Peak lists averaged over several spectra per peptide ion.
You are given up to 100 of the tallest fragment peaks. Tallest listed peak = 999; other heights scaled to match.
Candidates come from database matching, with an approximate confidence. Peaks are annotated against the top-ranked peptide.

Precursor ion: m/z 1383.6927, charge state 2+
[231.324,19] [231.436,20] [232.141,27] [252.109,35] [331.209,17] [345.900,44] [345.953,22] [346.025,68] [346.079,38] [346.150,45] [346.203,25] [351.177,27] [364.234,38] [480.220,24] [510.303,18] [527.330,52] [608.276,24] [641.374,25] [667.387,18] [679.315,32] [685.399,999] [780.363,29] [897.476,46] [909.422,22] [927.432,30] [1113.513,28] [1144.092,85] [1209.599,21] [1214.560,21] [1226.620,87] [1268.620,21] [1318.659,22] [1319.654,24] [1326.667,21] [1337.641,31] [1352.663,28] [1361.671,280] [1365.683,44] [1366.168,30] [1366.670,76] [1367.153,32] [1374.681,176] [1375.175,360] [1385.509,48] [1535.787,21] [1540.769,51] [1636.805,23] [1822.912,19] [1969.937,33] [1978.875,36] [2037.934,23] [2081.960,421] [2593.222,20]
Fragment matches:
| m/z | ion |
|---|---|
| 232.141 | y2 |
| 331.209 | y3 |
| 527.330 | y5 |
| 685.399 | y7 |
| 897.476 | y9 |
| 1226.620 | y12 |
| 1144.092 | y21²⁺ |
| 1326.667 | y24²⁺ |
| 252.109 | b3 |
| 351.177 | b4 |
| 480.220 | b5 |
| 608.276 | b6 |
| 679.315 | b7 |
| 780.363 | b8 |
| 927.432 | b9 |
| 1113.513 | b10 |
| 1214.560 | b11 |
| 1540.769 | b14 |
| 510.303 | y5-NH3 |
| 667.387 | y7-H2O |
| 1209.599 | y12-NH3 |
| 1365.683 | y13-NH3 |
| 1535.787 | y15-NH3 |
| 1822.912 | y17-NH3 |
| 909.422 | b9-H2O |
| 1374.681 | parent-H2O²⁺ |
| 1375.175 | parent-NH3²⁺ |
Possible peptides:
1. GGHVEQATFWTGLRPMTPDGTPVVGR (confident, 99%)
Modifications: none | Calculated monoisotopic mass: 2765.3708 Da | Intensity explained: 61% | Protein's organism: Escherichia coli | Residues whose order the peaks leave open: G12-R14, P15-T17, P18-D19, G20-T21, P22-V23, G25-R26

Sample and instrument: Source species: Escherichia coli. Fragmentation method: HCD.